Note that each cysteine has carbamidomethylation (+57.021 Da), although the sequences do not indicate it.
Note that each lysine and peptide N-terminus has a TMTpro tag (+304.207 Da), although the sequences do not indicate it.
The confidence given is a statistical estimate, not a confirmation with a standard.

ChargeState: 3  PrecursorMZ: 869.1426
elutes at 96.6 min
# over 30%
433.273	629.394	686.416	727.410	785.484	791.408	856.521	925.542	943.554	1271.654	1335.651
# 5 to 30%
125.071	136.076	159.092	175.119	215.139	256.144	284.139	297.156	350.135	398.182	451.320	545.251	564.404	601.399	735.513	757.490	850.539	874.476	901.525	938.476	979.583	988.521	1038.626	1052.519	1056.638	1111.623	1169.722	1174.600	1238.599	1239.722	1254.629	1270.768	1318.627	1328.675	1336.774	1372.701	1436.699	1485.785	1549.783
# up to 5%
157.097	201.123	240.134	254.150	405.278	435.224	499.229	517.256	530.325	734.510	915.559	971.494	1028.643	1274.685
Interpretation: QPVGVASIITPWNFPSAM(ox)ITR
P(correct): 0.99
Chemical formula: C113[13C]7H190N28[15N]2O32S; Error: +0.0 ppm; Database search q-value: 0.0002; Protein's organism: Rattus norvegicus; Order not fixed by the main ion series: P15-T20
Interpreted peaks:
  1271.654 y11-CH4SO
  686.416 b4
  925.542 b7-H2O
  785.484 b5
  433.273 b1
  943.554 b7
  629.394 b3
  791.408 y7
  1335.651 y11
  856.521 b6
  727.410 y7-CH4SO
  1372.701 y12-CH4SO
  988.521 y9-CH4SO
  1038.626 b8-H2O
  1056.638 b8
  1052.519 y9
  874.476 y8-CH4SO
  398.182 PWN internal
  938.476 y8
  1485.785 y13-CH4SO
  601.399 a3
  1436.699 y12
  284.139 PW internal
  256.144 PW-CO internal
  1174.600 y10-CH4SO
  1169.722 b9
  1270.768 b10
  757.490 a5
  215.139 IT internal
  1238.599 y10
  1318.627 y11-NH3
  159.092 Imm-W
  545.251 PWNF internal
  175.119 y1
  1549.783 y13
  201.123 SI internal
  254.150 PVG internal
  530.325 b2
  499.229 TPWN internal
  1028.643 a8
  915.559 a7
  157.097 VG internal
  405.278 a1

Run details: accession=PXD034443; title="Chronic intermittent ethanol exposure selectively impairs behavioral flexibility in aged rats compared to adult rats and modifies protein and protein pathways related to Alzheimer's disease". Sample species: Rattus norvegicus. Protein cleavage by trypsin. Data were collected on Q Exactive HF.